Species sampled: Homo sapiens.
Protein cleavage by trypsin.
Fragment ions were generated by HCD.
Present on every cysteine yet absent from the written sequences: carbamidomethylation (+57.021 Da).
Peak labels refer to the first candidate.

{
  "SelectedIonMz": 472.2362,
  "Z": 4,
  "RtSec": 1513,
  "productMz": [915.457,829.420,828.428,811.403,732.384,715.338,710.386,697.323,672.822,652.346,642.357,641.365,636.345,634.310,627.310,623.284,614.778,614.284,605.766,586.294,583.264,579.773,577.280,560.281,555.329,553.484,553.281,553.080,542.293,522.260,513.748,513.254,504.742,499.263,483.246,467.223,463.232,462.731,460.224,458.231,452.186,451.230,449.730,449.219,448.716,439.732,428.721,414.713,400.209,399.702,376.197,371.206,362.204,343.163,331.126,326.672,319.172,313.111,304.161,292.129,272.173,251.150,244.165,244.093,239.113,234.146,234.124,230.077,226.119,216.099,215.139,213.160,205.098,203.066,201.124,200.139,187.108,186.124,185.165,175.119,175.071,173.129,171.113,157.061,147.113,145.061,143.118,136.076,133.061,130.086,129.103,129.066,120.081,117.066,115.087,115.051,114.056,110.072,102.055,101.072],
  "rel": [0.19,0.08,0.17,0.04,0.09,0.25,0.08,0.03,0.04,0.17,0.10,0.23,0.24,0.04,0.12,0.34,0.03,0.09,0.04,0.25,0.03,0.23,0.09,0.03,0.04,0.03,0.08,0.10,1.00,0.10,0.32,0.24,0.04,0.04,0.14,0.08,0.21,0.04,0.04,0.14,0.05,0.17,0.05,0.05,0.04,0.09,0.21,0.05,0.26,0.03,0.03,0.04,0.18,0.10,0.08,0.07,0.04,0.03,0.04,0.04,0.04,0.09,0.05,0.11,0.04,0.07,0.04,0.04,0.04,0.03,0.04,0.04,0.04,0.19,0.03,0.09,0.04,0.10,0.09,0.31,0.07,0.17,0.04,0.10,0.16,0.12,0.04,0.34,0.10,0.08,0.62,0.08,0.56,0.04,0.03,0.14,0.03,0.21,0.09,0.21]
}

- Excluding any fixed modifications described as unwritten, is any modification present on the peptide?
  No, nothing to report.

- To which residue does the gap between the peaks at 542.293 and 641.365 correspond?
  A gap of 99.072 fits valine (V), residue mass 99.068.

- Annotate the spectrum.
    147.113 y1
  362.204 y3
  499.263 y4
  586.294 y5
  715.338 y6
  828.428 y7
  414.713 y7²⁺
  915.457 y8
  458.231 y8²⁺
  522.260 y9²⁺
  579.773 y10²⁺
  623.284 y11²⁺
  672.822 y12²⁺
  200.139 b2
  542.293 b6
  641.365 b7
  129.103 y1-H2O
  130.086 y1-NH3
  697.323 y6-H2O
  811.403 y7-NH3
  449.219 y8-H2O²⁺
  513.254 y9-H2O²⁺
  513.748 y9-NH3²⁺
  614.284 y11-H2O²⁺
  614.778 y11-NH3²⁺
  710.386 b8-H2O
  230.077 GGD internal
  331.126 SDQ internal
  343.163 LGGD internal
  467.223 LESH internal
  101.072 immonium Q
  102.055 immonium E
  110.072 immonium H

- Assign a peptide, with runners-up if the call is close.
  KALGGDVSDQSLESHSQK - confident, 99%

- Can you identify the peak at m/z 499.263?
  m/z 499.263 is y4: the last 4 residues (HSQK), charge 1+.

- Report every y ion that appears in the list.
  y1, y3, y4, y5, y6, y7, y8, y9, y10, y11 and y12.

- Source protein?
  G patch domain-containing protein 8 (GPATCH8, Q9UKJ3), residues 484 to 501.